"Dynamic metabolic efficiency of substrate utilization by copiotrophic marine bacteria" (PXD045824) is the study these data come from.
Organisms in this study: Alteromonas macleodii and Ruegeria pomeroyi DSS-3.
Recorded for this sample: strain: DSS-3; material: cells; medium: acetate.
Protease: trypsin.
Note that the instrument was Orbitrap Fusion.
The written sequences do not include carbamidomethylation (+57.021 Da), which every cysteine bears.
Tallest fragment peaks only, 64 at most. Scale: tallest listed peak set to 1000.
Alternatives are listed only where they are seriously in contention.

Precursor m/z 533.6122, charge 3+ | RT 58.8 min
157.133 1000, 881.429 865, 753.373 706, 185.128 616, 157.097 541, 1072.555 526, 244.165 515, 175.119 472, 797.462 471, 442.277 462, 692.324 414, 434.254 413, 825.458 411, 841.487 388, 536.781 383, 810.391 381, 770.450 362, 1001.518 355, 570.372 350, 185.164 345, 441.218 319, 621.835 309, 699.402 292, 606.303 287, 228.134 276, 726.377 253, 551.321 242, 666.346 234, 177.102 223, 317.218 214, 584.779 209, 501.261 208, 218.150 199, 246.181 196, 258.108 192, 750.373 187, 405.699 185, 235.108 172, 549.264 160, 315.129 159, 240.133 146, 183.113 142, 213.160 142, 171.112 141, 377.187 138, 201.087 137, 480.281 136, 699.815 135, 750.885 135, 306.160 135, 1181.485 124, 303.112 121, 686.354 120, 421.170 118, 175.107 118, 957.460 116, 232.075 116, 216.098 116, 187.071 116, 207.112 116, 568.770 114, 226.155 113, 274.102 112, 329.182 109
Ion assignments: [(175.119, "y1+"), (442.277, "y4+"), (570.372, "y5+"), (770.450, "y7+"), (841.487, "y8+"), (1001.518, "y9+"), (501.261, "y9++"), (1072.555, "y10+"), (536.781, "y10++"), (621.835, "y12++"), (686.354, "y13++"), (157.097, "b2+"), (228.134, "b3+"), (258.108, "internal-GAE"), (303.112, "internal-ACA"), (315.129, "internal-GAEG"), (329.182, "internal-AEK")]
Proposed sequence: VGAEGIACAAEKPAVR
ID confidence: 90%
PTMs: only the fixed ones
Mass error: -6.2 ppm
Bonds covered: 10 of 15
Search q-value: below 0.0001
Organism: Ruegeria pomeroyi
Order not fixed by the main ion series: V1-G2, G5-I6, A10-E11, P13-V15